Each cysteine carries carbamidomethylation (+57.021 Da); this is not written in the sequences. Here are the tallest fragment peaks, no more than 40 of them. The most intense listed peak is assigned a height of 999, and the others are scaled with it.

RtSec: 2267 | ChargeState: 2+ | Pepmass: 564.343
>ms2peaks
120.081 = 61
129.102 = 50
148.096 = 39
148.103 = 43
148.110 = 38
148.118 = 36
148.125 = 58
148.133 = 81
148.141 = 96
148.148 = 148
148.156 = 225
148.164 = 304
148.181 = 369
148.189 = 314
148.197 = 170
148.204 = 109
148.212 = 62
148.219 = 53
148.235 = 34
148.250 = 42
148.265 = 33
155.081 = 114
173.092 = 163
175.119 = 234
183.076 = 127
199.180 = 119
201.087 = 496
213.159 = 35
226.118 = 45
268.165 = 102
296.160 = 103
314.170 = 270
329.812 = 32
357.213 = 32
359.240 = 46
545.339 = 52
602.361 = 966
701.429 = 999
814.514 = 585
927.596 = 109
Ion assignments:
175.119,y1
359.240,y3
545.339,y5
602.361,y6
701.429,y7
814.514,y8
927.596,y9
201.087,b2
314.170,b3
183.076,b2-H2O
296.160,b3-H2O
173.092,a2
213.159,internal-IV
357.213,internal-IVGS
Suggested sequence: EAIIVGSVLAR - 0.99
Mods: none | Backbone bonds with an ion: 7 of 10 | Precursor neutral mass: 1126.671 Da

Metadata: For digestion, trypsin was used. MS instrument: Orbitrap Fusion.